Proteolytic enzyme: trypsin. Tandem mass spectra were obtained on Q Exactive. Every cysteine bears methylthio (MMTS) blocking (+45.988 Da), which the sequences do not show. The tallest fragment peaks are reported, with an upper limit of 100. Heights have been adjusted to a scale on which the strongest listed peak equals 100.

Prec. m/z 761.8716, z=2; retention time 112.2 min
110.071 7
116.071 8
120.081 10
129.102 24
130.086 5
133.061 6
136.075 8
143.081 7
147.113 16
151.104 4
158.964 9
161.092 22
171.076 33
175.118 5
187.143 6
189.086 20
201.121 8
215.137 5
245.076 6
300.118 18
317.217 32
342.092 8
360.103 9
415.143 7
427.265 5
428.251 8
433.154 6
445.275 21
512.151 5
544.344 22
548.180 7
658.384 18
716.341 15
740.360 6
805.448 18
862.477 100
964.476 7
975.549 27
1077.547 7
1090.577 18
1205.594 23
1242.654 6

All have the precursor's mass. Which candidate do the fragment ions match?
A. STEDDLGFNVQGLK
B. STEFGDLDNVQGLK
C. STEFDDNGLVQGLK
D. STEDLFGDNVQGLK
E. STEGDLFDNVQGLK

The answer is A, STEDDLGFNVQGLK.

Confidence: almost certain, 99%
Explained peaks: 120.081 [imm(F)], 129.102 [y(1)-H2O], 130.086 [y(1)-NH3], 147.113 [y(1)], 161.092 [a(2)], 171.076 [b(2)-H2O], 189.086 [b(2)], 245.076 [int ED], 300.118 [b(3)-H2O], 317.217 [y(3)], 342.092 [int EDD-H2O], 360.103 [int EDD], 415.143 [b(4)-H2O], 427.265 [y(4)-H2O], 428.251 [y(4)-NH3], 433.154 [b(4)], 445.275 [y(4)], 544.344 [y(5)], 548.180 [b(5)], 658.384 [y(6)], 805.448 [y(7)], 862.477 [y(8)], 975.549 [y(9)], 1090.577 [y(10)], 1205.594 [y(11)]